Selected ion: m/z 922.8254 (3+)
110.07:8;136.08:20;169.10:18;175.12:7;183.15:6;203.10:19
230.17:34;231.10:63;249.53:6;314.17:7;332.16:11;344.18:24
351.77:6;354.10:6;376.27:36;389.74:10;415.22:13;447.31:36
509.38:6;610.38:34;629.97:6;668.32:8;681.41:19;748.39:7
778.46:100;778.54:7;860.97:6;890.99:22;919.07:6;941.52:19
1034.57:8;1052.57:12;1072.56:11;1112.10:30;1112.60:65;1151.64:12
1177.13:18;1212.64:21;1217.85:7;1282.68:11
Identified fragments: {"136.08": "imm Y", "169.10": "PA internal", "203.10": "a_2", "230.17": "whole tag", "231.10": "b_2", "314.17": "ELA internal", "332.16": "YPA internal", "344.18": "b_3", "376.27": "y_1", "389.74": "y_5 2+", "415.22": "b_4", "447.31": "y_2", "610.38": "y_3", "681.41": "y_4", "778.46": "y_5", "941.52": "y_6", "1072.56": "y_7", "1112.10": "y_18 2+", "1112.60": "y_18 2+ iso1"}
Best match: TELAEPIAVRPTSETVMYPAYAK[TMT6plex], confident, 99%
Calculated monoisotopic mass: 2765.4513 Da | Precursor mass error: +1.1 ppm | Cleavages seen: 11 of 22 | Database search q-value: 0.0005 | Taxon: Felis catus

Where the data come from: Sample organism: Felis catus. The proteins were cleaved with trypsin. Instrument | Orbitrap Fusion Lumos.